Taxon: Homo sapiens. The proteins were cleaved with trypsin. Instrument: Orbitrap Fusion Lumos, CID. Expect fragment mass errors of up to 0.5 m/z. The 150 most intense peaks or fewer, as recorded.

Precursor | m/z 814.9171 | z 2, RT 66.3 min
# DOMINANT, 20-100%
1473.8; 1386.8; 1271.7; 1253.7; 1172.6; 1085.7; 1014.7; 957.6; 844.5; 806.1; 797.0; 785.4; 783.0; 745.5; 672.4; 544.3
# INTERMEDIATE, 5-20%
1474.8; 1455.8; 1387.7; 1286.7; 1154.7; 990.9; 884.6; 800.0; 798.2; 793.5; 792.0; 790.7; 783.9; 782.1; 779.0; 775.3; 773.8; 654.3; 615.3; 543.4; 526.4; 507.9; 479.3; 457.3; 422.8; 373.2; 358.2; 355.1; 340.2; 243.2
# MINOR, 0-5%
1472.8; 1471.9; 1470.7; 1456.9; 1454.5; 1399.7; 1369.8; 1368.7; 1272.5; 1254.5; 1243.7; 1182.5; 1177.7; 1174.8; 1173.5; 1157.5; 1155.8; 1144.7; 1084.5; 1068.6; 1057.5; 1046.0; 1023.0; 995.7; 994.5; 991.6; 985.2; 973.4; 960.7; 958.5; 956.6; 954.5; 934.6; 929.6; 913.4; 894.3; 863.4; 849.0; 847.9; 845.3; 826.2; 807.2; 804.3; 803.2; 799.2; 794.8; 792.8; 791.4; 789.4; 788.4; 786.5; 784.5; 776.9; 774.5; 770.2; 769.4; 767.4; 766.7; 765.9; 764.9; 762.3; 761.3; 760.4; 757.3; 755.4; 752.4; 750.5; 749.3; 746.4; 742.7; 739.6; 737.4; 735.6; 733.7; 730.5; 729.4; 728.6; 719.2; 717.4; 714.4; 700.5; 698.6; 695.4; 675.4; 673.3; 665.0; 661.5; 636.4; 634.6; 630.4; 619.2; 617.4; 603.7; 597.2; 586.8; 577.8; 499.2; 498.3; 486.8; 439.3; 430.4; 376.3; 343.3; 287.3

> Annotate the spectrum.
y2 at 243.2 | y3 at 358.2 | y5 at 544.3 | y6 at 615.3 | y7 at 672.4 | y8 at 785.4 | y12 at 1286.7 | b1 at 343.3 | b3 at 617.4 | b4 at 745.5 | b5 at 844.5 | b6 at 957.6 | b7 at 1014.7 | b8 at 1085.7 | b10 at 1271.7 | b11 at 1386.8 | b12 at 1473.8 | y3-H2O at 340.2 | y5-H2O at 526.4 | y6-H2O at 597.2 | y7-H2O at 654.3 | y8-H2O at 767.4 | b9-H2O at 1154.7 | b10-H2O at 1253.7 | b12-H2O at 1455.8 | a4 at 717.4 | a6 at 929.6 | a10 at 1243.7 | y4 or b2 at 457.3 | y11 or b9 at 1172.6 | precursor-H2O^2 at 806.1 | y7 M+1 at 673.3 | b4 M+1 at 746.4 | y8 M+1 at 786.5 | b6 M+1 at 958.5 | b9-H2O M+1 at 1155.8 | b10 M+1 at 1272.5 | b11 M+1 at 1387.7 | b12 M+1 at 1474.8

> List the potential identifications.
[TMT6plex]-LNC[Carbamidomethyl]QVIGASVDSH 99%

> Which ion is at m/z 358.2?
The annotation at m/z 358.2 is y3, which stands for the last 3 residues (DSH), charge 1+.

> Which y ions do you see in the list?
y2, y3, y5, y6, y7, y8 and y12.

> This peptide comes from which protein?
Peroxiredoxin-1 (PRDX1, Q06830), residues 69 to 81.